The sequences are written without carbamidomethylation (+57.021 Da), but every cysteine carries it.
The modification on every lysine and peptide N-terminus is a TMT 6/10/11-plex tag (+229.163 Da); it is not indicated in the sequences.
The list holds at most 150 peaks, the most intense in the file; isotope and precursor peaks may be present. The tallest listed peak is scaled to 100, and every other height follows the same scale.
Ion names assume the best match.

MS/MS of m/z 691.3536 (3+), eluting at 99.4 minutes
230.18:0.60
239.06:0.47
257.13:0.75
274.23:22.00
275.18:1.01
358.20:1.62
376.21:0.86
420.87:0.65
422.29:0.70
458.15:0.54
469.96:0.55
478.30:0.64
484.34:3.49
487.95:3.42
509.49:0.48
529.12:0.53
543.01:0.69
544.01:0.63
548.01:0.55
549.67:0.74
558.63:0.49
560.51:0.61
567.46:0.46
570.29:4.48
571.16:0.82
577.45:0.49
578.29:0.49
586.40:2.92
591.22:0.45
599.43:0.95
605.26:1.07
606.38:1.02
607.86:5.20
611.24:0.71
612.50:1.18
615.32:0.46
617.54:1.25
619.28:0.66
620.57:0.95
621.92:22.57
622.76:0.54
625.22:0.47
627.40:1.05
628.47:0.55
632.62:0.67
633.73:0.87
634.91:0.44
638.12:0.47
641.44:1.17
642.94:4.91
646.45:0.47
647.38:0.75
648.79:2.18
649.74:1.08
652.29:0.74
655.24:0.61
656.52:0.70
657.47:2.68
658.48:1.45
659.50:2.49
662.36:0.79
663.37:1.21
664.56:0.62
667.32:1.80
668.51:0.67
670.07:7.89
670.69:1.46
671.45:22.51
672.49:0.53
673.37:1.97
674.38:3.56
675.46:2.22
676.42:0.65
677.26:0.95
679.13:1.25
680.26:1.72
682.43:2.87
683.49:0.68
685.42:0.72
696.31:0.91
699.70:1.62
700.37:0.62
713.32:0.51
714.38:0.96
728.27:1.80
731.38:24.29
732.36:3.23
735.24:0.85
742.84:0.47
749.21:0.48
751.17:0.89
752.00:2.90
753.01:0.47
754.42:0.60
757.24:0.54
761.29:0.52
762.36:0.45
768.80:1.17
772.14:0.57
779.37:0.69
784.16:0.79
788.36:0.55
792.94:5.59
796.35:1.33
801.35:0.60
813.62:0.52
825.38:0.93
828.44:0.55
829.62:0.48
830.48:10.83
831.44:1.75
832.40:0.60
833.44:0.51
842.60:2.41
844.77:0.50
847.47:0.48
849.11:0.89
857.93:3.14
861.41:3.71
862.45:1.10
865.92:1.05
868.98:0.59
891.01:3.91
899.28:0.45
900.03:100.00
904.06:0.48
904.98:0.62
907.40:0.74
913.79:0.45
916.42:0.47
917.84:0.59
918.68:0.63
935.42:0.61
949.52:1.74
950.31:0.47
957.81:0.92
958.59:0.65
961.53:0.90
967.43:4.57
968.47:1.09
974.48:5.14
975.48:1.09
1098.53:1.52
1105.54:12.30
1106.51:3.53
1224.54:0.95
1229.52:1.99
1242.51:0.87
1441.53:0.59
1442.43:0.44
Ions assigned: 274.23 is y2 +VR, 674.38 is y6, 731.38 is y7 +G, 830.48 is y8 +V, 967.43 is y9 +H, 484.34 is y9^2+, 752.00 is y14^2+, 857.93 is y16^2+ +PD, 570.29 is b3 +QPD, 861.41 is b6 +GSF, 974.48 is b7 +L, 1105.54 is b8 +M, 621.92 is b9^2+ +H, 671.45 is b10^2+ +V, 792.94 is b13^2+ +GGE, 842.60 is b14^2+ +V, 900.03 is b15^2+ +D, 891.01 is b15-H2O^2+, 571.16 is b3 M+1, 732.36 is y7 M+1, 831.44 is y8 M+1, 862.45 is b6 M+1, 968.47 is y9 M+1, 975.48 is b7 M+1, 1106.51 is b8 M+1
Peptide: QPDGSFLMHVGGEVDVR [99%]
PTMs: only the fixed ones | Elemental formula: C87[13C]4H143N24[15N]O28S | Monoisotopic mass: 2071.0360 Da | Precursor mass error: +1.4 ppm | Explained intensity: 68% | Backbone bonds with an ion: 11 of 16 | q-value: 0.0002 | Protein: Protein farnesyltransferase subunit beta (FNTB, P49356) | Position in protein: 186-202 | Protein's organism: Homo sapiens | Residues the ladder does not order: P2-D3, G4-F6, G12-E13, V16-R17

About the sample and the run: The biological source of the sample is Homo sapiens. Experimental condition: run type: fraction series; strain: Jurkat; material: cells; health: T-cell acute lymphoblastic leukemia cell line; time: 4 hours; tmt channels: vehicle (DMSO) x3, ALV1 1 µM, ALV2 1 µM; fraction: 4. The sample was digested using trypsin. The instrument in this experiment was Orbitrap Fusion Lumos; ions were fragmented by CID. Fragments were measured at unit resolution, so match them within 0.5 m/z.